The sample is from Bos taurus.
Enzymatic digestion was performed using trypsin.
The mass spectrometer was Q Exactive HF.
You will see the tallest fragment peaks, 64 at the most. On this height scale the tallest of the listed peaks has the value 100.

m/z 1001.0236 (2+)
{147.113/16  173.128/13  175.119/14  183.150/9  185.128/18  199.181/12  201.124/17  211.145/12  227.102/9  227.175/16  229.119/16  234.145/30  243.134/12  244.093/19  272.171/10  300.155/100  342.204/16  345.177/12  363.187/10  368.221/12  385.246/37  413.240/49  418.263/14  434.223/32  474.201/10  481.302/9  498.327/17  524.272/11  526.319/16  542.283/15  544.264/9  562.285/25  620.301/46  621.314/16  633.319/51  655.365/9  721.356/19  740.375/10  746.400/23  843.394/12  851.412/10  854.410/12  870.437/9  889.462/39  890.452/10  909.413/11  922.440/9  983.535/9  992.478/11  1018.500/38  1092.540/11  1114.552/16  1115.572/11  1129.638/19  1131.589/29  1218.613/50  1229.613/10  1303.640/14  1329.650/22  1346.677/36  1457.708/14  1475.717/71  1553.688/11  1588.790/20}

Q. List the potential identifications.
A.
  LADLLEQSLEE(+14.02)LAQAESK	good, 90%

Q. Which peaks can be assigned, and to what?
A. 147.113 y1, 173.128 internal-SL-CO, 185.128 b2, 199.181 internal-LL-CO, 201.124 internal-SL, 227.175 internal-LL, 229.119 internal-DL, 234.145 y2, 243.134 internal-LE, 300.155 b3, 342.204 internal-DLL, 345.177 y3-H2O, 363.187 y3, 385.246 a4, 413.240 b4, 434.223 y4, 498.327 a5, 526.319 b5, 544.264 y5-H2O, 562.285 y5, 633.319 y6, 655.365 b6, 746.400 y7, 889.462 y8, 983.535 b9, 1018.500 y9, 1114.552 y10-NH3, 1131.589 y10, 1218.613 y11, 1329.650 y12-NH3, 1346.677 y12, 1457.708 y13-H2O, 1475.717 y13, 1588.790 y14

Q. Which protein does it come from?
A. 2-aminomuconic semialdehyde dehydrogenase (ALDH8A1, Q0P5F9), residues 76 to 93.

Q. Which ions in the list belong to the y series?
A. y1, y2, y3, y4, y5, y6, y7, y8, y9, y10, y11, y12, y13 and y14.